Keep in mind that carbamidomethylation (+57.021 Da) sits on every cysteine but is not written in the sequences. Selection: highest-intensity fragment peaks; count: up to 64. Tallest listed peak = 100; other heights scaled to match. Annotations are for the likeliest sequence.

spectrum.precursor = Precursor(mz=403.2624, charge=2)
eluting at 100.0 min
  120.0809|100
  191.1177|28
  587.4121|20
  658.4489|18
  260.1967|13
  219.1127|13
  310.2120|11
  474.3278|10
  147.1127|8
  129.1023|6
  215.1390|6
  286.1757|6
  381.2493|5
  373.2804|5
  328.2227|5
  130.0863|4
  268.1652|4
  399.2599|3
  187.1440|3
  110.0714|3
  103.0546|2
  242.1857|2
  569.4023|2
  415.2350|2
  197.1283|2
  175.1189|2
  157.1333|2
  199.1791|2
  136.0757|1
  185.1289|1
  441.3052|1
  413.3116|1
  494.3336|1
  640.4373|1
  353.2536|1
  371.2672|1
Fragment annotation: 147.1127: y1; 260.1967: y2; 373.2804: y3; 474.3278: y4; 587.4121: y5; 658.4489: y6; 219.1127: b2; 129.1023: y1-H2O; 130.0863: y1-NH3; 242.1857: y2-H2O; 569.4023: y5-H2O; 640.4373: y6-H2O; 415.2350: b4-H2O; 191.1177: a2; 157.1333: int(AL-CO); 185.1289: int(AL); 187.1440: int(LT-CO); 197.1283: int(LT-H2O); 215.1390: int(LT); 268.1652: int(ALT-H2O); 286.1757: int(ALT); 310.2120: int(LTI-H2O); 328.2227: int(LTI); 399.2599: int(ALTI); 441.3052: int(LTIL); 120.0809: immonium F
Putative peptide: FALTILK, firm, 98%
Mods: none; Molecular formula: C40H68N8O9; Matched intensity: 93%; Bonds covered: 6 of 6; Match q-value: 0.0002

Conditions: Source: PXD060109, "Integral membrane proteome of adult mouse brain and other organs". The origin of the sample is Mus musculus. Experimental condition: genotype: wild type; material: kidney; extract: integral membrane fraction (carbonate-extracted); time: adult. The peptides come from proteins digested with trypsin.